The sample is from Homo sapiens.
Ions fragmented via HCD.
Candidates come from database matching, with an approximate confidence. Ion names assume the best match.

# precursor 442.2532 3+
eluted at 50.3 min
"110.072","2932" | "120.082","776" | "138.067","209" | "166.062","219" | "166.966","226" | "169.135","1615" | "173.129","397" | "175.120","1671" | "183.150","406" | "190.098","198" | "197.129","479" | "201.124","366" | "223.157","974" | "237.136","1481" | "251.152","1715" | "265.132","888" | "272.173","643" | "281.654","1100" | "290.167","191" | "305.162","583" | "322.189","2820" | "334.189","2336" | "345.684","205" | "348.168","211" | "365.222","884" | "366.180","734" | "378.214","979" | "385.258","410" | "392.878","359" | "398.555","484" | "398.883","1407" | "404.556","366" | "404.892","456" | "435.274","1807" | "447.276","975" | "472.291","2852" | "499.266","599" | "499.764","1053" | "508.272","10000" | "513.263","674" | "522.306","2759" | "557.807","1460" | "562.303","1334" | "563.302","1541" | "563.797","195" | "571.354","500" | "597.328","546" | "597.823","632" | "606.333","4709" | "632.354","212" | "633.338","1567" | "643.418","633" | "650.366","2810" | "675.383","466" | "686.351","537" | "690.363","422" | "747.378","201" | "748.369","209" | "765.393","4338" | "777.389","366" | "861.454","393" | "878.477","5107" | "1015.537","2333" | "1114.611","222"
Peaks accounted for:
* 175.120 = y1
* 322.189 = y2
* 435.274 = y3
* 522.306 = y4
* 650.366 = y5
* 765.393 = y6
* 878.477 = y7
* 1015.537 = y8
* 508.272 = y8^2+
* 1114.611 = y9
* 557.807 = y9^2+
* 606.333 = y10^2+
* 404.556 = y10^3+
* 447.276 = b4
* 675.383 = b6
* 305.162 = y2-17
* 632.354 = y5-18
* 633.338 = y5-17
* 747.378 = y6-18
* 748.369 = y6-17
* 861.454 = y7-17
* 499.266 = y8-18^2+
* 499.764 = y8-17^2+
* 597.328 = y10-18^2+
* 597.823 = y10-17^2+
* 183.150 = a2
* 169.135 = internal-PV-28
* 173.129 = internal-SI-28
* 197.129 = internal-PV
* 201.124 = internal-SI
* 223.157 = internal-HL-28
* 237.136 = internal-VH
* 251.152 = internal-HL
* 334.189 = internal-PVH
* 366.180 = internal-HLD
* 562.303 = internal-PVHLD
* 690.363 = internal-PVHLDQ
* 110.072 = imm. H
* 120.082 = imm. F
* 404.892 = y10^3+ isotope
Peptide call: LPVHLDQSIFR, probability 99%
Formula: C61H97N17O16
Calculated monoisotopic mass: 1323.7299 Da
Explained intensity: 80%
Bond coverage: 10 of 10
Source protein: Angiogenin (ANG, P03950)
Position in protein: 135-145
Species: Homo sapiens
Precursor neutral mass: 1323.738 Da
Residues whose order the peaks leave open: none